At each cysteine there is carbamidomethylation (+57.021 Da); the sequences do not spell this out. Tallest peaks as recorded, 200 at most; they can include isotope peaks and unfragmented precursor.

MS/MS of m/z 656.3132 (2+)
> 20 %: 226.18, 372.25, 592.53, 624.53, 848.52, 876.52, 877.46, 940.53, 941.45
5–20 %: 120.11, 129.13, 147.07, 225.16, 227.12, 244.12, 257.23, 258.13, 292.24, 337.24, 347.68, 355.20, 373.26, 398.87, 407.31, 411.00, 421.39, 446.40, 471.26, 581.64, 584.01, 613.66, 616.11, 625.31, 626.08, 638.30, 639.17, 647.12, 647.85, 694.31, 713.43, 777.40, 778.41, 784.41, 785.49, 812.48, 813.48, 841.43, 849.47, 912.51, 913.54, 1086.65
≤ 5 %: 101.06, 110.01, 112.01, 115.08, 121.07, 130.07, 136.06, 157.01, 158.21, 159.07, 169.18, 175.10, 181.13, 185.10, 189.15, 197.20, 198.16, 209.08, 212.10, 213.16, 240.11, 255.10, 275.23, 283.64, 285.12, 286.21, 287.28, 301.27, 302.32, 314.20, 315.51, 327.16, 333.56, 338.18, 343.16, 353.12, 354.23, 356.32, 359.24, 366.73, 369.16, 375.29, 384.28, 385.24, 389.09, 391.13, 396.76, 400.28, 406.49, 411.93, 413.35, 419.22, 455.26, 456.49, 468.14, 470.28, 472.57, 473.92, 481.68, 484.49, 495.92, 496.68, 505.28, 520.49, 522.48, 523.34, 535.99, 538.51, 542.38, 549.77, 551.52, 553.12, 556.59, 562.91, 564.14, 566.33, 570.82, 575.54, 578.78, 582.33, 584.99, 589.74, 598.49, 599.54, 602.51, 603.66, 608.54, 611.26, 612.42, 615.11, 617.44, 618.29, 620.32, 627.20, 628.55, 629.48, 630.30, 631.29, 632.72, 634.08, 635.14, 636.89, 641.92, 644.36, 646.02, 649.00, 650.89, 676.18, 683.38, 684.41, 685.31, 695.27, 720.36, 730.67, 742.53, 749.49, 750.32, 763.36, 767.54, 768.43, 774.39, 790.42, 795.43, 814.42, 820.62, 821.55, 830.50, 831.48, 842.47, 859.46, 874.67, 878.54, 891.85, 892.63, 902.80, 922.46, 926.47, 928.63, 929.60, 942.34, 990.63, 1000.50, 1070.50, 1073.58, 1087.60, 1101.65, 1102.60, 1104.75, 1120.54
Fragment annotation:
147.07 y1
275.23 y2
372.25 y3
471.26 y4
419.22 b3
694.31 b5
841.43 b6
940.53 b7
876.52 y7-17
286.21 b2-18
922.46 b7-18
912.51 a7
129.13 a1 or y1-18
647.12 prec-18^2+
120.11 immonium F
373.26 y3 isotope
695.27 b5 isotope
842.47 b6 isotope
877.46 y7-17 isotope
941.45 b7 isotope
Peptide candidates:
- RM[Oxidation]DM[Oxidation]QFVPQK: high
Mods: oxidation on M2 and oxidation on M4; Elemental formula: C55H90N16O17S2; Error: +0.5 ppm; Share of listed intensity explained: 32%; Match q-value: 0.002; Observed mass: 1310.612 Da; Order not fixed by the main ion series: R1-D3, M4-Q5

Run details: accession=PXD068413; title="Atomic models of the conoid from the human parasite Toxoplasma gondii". Organism(s): Toxoplasma gondii. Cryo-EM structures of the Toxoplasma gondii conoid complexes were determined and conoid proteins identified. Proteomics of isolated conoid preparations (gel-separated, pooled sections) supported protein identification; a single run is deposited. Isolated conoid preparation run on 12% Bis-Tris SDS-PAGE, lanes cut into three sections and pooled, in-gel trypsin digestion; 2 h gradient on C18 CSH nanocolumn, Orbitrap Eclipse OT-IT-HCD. For digestion, trypsin was used. Instrument = Orbitrap Eclipse. The fragment scans are low resolution (about ±0.5 m/z).